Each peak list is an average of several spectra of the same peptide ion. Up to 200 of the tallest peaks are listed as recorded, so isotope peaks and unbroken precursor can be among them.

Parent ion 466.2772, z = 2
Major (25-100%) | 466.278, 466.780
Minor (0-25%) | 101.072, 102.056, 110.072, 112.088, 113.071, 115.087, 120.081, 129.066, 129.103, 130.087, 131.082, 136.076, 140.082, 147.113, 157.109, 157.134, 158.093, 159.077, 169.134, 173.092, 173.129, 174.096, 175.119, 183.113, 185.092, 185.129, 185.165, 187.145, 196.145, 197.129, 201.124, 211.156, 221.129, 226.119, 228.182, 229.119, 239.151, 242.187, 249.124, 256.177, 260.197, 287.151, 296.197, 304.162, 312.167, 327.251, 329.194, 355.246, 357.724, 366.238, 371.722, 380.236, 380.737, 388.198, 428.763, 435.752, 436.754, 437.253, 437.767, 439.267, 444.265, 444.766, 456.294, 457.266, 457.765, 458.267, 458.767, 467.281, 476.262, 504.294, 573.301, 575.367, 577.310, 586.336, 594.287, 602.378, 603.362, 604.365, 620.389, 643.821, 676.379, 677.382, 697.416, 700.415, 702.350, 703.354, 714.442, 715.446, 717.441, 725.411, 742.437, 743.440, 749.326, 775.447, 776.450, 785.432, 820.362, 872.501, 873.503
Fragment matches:
m/z 173.092: y2
m/z 329.194: y3
m/z 476.262: y4
m/z 577.310: y5
m/z 676.379: y6
m/z 775.447: y7
m/z 256.177: b2
m/z 355.246: b3
m/z 456.294: b4
m/z 603.362: b5
m/z 380.236: b6²⁺
m/z 428.763: b7²⁺
m/z 312.167: y3-NH3
m/z 239.151: b2-NH3
m/z 439.267: b4-NH3
m/z 586.336: b5-NH3
m/z 742.437: b6-NH3
m/z 371.722: b6-NH3²⁺
m/z 228.182: a2
m/z 327.251: a3
m/z 575.367: a5
m/z 457.765: precursor-NH3²⁺
m/z 466.278: precursor²⁺
m/z 504.294: internal VTFR
m/z 112.088: immonium R-NH3
m/z 120.081: immonium F
m/z 174.096: y2 M+1
m/z 380.737: b6²⁺ M+1
m/z 458.267: precursor-NH3²⁺ M+1
m/z 458.767: precursor-NH3²⁺ M+2
m/z 466.780: precursor²⁺ M+1
m/z 467.281: precursor²⁺ M+2
m/z 604.365: b5 M+1
m/z 677.382: y6 M+1
m/z 743.440: b6-NH3 M+1
m/z 776.450: y7 M+1
Possible identities:
1) RVVTFRPG 0.99
Mods: none
Protein's organism: Escherichia coli

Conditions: Organism(s): Escherichia coli. Fragment ions were generated by HCD.